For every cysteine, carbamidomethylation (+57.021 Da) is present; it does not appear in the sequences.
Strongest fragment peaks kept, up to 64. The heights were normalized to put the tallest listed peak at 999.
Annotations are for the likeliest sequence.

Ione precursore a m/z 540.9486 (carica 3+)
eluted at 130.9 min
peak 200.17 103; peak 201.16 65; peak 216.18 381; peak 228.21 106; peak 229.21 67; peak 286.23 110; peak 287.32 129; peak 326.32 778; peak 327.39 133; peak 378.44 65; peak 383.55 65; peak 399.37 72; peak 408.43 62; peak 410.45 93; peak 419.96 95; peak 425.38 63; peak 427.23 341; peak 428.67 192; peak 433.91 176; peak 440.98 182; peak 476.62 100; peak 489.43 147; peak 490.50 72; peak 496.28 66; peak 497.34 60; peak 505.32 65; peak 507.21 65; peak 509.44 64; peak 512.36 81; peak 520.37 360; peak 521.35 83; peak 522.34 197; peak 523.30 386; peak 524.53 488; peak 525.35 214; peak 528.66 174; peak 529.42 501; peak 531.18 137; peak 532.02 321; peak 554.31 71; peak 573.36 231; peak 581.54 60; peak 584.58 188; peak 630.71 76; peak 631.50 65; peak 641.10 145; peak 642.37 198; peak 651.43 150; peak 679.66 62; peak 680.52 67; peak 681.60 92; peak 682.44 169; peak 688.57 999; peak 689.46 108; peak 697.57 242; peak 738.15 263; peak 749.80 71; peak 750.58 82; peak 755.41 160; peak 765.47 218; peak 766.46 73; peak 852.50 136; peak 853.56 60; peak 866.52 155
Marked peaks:
* 520.37 = y4
* 651.43 = y5 +M
* 326.32 = y5++
* 765.47 = y6 +N
* 866.52 = y7 +T
* 433.91 = y7++
* 697.57 = y12++
* 228.21 = b2 +NL
* 642.37 = b6
* 755.41 = b7 +L
* 378.44 = b7++
* 681.60 = b12++
* 738.15 = b13++ +L
* 688.57 = y12-H2O++
* 554.31 = b5-NH3
* 419.96 = b8-H2O++
* 200.17 = a2
* 521.35 = y4 isotope
* 766.46 = y6 isotope
Candidates, best first: {"NLDVEALTNMPYLK": "99%"}
Modifications: none; Calculated monoisotopic mass: 1619.8229 Da; Precursor error: +0.7 ppm; Cleavages seen: 8 of 13; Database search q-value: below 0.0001; Measured neutral mass: 1619.824 Da

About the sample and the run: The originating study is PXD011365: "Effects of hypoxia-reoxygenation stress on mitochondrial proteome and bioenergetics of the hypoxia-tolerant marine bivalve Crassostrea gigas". Sample from Magallana gigas. The sample: material: gill mitochondria; extract: phosphoprotein-enriched mitochondrial proteins. The digestion used trypsin. Fragment ions were generated by CID. Low-resolution MS/MS; allow 0.5 m/z on fragment masses.